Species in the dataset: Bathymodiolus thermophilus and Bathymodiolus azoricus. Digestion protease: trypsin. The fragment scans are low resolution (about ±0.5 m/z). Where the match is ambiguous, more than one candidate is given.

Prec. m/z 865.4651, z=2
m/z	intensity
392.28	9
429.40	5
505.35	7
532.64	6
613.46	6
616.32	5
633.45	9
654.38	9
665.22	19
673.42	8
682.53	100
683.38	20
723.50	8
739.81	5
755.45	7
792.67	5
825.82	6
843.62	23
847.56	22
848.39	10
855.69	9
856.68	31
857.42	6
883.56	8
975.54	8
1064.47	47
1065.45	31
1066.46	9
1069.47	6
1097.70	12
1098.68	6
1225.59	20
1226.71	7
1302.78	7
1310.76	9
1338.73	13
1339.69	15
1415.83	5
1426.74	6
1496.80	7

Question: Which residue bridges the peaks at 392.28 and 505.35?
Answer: Gap: 113.07 | Match: leucine or isoleucine (L/I) | Residue mass: 113.08

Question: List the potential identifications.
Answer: {"TGRNPQTGATIQISASK": 0.99}

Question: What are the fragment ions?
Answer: 392.28 = y4 | 429.40 = b4 | 505.35 = y5 | 613.46 = b12²⁺ | 616.32 = y6-NH3 | 633.45 = y6 | 654.38 = b6 | 755.45 = b7 | 792.67 = b16²⁺ | 847.56 = y8 | 848.39 = y8 M+1 | 856.68 = precursor-H2O²⁺ | 883.56 = b9 | 975.54 = y10 | 1097.70 = b11 | 1098.68 = b11 M+1 | 1225.59 = b12 | 1226.71 = b12 M+1 | 1310.76 = a13 | 1338.73 = b13 | 1415.83 = y14 | 1496.80 = b15

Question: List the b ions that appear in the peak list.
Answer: b4, b6, b7, b9, b11, b12, b13, b15 and b16.

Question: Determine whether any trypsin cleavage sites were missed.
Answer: The sequence shows 1: after R3.